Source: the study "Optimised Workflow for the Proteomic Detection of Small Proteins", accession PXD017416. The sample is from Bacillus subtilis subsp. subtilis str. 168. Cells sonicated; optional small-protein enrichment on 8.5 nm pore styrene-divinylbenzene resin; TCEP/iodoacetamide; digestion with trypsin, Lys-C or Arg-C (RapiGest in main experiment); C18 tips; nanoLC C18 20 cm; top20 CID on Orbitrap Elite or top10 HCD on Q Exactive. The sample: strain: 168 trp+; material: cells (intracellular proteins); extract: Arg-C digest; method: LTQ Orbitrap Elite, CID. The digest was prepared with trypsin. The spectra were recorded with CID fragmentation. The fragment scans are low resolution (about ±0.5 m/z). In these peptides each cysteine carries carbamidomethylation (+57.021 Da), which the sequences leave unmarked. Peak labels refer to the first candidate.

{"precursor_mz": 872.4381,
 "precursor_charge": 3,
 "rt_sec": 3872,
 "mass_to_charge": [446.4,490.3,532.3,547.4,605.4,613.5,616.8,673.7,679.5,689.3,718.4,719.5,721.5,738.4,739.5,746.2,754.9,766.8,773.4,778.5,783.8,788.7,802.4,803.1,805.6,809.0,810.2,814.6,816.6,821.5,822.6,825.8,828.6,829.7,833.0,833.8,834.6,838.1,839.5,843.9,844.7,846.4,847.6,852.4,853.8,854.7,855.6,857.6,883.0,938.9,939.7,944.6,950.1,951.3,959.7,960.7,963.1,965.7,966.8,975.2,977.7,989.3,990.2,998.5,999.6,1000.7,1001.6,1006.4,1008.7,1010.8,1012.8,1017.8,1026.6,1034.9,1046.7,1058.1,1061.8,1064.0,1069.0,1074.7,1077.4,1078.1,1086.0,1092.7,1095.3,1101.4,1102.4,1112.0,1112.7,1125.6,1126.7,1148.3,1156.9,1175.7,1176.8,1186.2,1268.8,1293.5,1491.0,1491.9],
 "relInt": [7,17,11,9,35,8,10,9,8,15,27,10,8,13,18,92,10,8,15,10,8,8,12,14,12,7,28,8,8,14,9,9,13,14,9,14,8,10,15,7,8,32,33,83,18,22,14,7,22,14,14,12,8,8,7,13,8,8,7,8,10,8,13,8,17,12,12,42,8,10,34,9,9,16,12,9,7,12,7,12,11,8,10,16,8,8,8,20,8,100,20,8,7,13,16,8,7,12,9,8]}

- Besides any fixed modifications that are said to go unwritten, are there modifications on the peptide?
  No, none to report.

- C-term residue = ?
  Arginine, symbol R.

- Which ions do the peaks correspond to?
  y4 at 490.3, y5 at 605.4, y6 at 718.4, y7 at 846.4, y8 at 959.7, y9 at 1074.7, y10 at 1175.7, y13 at 1491.0, y13++ at 746.2, y14++ at 802.4, b8 at 739.5, b9 at 852.4, b10 at 1012.8, b11 at 1125.6, b19++ at 1006.4, b22++ at 1156.9, y6 iso1 at 719.5, b11 iso1 at 1126.7, y13 iso1 at 1491.9

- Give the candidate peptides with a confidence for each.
  1. VAPSGVDLICIPAFTDIQIDGEER - confident

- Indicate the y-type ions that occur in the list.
  y4, y5, y6, y7, y8, y9, y10, y13 and y14.

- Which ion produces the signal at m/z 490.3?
  It is y4 at m/z 490.3: the last 4 residues (GEER), charge 1+.

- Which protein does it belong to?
  Stage V sporulation protein S (spoVS, P45693), residues 53 to 76.